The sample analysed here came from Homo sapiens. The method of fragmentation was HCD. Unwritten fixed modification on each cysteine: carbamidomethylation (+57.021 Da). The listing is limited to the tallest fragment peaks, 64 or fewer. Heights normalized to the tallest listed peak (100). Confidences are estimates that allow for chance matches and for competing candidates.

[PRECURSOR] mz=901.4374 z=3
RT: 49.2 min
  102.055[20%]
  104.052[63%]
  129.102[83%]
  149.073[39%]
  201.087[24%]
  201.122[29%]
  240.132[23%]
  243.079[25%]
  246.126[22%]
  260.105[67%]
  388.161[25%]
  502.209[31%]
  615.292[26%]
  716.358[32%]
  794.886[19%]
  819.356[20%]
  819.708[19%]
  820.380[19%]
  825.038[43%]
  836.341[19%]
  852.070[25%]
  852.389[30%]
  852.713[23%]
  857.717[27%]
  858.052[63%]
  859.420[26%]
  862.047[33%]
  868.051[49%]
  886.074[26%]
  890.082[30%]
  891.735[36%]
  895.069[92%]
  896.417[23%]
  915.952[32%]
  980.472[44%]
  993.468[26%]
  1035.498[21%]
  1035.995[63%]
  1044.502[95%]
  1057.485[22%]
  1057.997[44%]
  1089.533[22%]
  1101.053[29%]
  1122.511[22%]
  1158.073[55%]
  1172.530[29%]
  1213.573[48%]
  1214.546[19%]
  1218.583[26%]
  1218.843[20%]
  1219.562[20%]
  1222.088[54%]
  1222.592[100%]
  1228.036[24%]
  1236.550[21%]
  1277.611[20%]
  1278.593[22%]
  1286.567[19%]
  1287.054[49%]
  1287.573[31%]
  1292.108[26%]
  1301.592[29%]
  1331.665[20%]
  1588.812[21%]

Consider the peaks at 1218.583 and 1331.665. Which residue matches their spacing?
Subtraction gives 113.082, which matches the residue mass of leucine or isoleucine (L/I) (113.084).

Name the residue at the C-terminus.
L/I, that is, leucine or isoleucine.

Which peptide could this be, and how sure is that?
MQQNIQELEEQLEEEESARQKL (prob. 99%)

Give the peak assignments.
E immonium (102.055), M immonium (104.052), b2-NH3 (243.079), b2 (260.105), b3 (388.161), b4 (502.209), b5 (615.292), y13 2+ (794.886), y14 2+ (859.420), y15 2+ (915.952), y16 2+ (980.472), y17-H2O 2+ (1035.498), y17-NH3 2+ (1035.995), y17 2+ (1044.502), y9 (1089.533), y18 2+ (1101.053), y19 2+ (1158.073), y20-NH3 2+ (1213.573), y10 (1218.583), y20 2+ (1222.088), y20 2+ isotope (1222.592), b21-NH3 2+ (1277.611), y11 (1331.665), y13 (1588.812)